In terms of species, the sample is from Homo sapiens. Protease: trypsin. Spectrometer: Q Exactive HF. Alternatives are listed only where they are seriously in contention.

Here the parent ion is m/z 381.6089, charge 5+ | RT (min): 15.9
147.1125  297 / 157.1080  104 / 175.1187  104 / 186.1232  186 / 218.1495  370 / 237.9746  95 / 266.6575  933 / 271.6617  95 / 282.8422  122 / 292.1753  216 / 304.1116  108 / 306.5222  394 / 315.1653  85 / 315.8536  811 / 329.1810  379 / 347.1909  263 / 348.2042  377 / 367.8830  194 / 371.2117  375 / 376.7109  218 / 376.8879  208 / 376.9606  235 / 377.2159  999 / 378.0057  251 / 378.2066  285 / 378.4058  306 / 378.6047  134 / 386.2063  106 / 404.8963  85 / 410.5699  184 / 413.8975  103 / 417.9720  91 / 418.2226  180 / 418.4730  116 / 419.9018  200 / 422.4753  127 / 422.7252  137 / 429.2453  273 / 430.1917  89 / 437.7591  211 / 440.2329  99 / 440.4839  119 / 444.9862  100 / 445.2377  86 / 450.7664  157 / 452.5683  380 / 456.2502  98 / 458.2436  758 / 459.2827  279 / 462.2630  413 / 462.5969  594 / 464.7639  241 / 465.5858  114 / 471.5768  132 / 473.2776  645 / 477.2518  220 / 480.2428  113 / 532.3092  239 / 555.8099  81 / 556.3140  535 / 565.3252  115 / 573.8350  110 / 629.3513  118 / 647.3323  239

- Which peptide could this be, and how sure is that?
  * RRPRPPNAPSQDGKEAK: firm, 99%

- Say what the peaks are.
  y1	147.11
b2++	157.11
int(GK)	186.12
y2	218.15
y5++	266.66
b7+++	292.18
y6-H2O++	315.17
b8+++	315.85
y3-H2O	329.18
y3	347.19
b9+++	348.20
b10+++	377.22
p-H2O^5	378.01
p-NH3^5	378.21
p-NH3^5 iso1	378.41
p-NH3^5 iso2	378.60
b11+++	419.90
b7-NH3++	429.25
int(DGKE)	430.19
b7++	437.76
b12+++	458.24
b8-NH3++	464.76
b8++	473.28
b13+++	477.25
y9++	480.24
y5	532.31
b10-H2O++	556.31
b10++	565.33
b11++	629.35
y6	647.33

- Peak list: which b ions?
  b2, b7, b8, b9, b10, b11, b12 and b13.

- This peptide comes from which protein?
  Y-box-binding protein 3 (YBX3, P16989), residues 337 to 353.

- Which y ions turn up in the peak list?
  y1, y2, y3, y5, y6 and y9.

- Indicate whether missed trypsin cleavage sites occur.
  missed=2; after R1 and K14.